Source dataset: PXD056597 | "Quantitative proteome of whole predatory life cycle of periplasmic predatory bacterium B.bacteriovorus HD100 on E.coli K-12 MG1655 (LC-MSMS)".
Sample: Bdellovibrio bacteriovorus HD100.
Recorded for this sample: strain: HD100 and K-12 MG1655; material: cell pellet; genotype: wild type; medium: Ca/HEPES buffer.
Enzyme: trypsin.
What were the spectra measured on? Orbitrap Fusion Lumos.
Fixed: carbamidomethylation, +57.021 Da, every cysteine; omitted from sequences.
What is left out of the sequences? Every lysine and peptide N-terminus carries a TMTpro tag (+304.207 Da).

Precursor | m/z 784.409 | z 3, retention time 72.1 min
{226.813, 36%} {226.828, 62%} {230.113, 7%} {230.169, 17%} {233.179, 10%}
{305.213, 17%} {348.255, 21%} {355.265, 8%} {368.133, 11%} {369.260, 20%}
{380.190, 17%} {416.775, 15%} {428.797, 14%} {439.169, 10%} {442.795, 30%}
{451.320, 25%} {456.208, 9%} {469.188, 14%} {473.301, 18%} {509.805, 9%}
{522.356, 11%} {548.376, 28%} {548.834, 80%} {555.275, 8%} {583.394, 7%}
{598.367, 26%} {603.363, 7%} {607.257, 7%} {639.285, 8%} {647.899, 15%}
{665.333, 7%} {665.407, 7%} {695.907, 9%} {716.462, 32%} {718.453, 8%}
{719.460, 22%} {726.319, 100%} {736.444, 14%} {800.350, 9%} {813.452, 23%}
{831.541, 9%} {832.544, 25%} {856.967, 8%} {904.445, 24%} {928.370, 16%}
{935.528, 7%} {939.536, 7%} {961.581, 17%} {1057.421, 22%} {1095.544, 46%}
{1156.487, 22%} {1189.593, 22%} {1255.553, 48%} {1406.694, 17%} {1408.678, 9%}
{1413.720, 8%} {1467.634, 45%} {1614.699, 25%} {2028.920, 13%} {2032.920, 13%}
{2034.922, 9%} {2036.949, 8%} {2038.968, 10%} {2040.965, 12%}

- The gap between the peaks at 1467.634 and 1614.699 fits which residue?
  Gap: 147.065 | Match: phenylalanine (F) | Residue mass: 147.068

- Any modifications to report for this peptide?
  No, nothing to report.

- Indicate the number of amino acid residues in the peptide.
  14 amino acid residues.

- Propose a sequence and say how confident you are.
  KFPDVVESDSWYDR
Confidence in the match: 99%

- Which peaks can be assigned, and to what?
  305.21 tag ion; 369.26 b1 2+; 442.80 b2 2+; 548.83 b4 2+; 598.37 b5 2+; 639.29 y4; 647.90 b6 2+; 726.32 y5; 813.45 b9 2+; 856.97 b10 2+; 928.37 y7; 1057.42 y8; 1156.49 y9; 1255.55 y10; 1467.63 y12; 1614.70 y13

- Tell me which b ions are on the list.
  b1, b2, b4, b5, b6, b9 and b10.